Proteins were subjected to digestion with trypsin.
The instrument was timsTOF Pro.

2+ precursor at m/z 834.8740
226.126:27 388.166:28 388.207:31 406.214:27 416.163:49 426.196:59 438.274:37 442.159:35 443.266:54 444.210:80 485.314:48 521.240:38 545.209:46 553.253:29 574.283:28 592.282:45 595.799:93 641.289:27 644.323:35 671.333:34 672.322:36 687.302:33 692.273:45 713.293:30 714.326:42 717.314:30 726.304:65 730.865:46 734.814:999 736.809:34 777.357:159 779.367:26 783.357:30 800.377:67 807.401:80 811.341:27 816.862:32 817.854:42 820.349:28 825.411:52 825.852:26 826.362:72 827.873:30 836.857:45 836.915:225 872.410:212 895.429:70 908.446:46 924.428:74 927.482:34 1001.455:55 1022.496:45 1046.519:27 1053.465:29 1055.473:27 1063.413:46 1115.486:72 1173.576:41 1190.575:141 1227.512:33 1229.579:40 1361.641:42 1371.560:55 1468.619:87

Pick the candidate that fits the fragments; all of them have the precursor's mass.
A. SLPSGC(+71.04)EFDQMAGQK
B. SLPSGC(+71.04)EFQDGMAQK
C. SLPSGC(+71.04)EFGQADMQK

(C)
How many b and y ions match? 7 for A, 7 for B and 10 for C.

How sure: 99%
Fragment assignments:
  406.214 y3+
  521.240 y4+
  592.282 y5+
  777.357 y7+
  924.428 y8+
  1053.465 y9+
  1227.512 y10+
  1371.560 y12+
  1468.619 y13+
  734.814 y13++
  726.304 y13-NH3++
  826.362 parent-NH3++
  416.163 int(PSGC(+71.04))
  692.273 int(PSGC(+71.04)EF)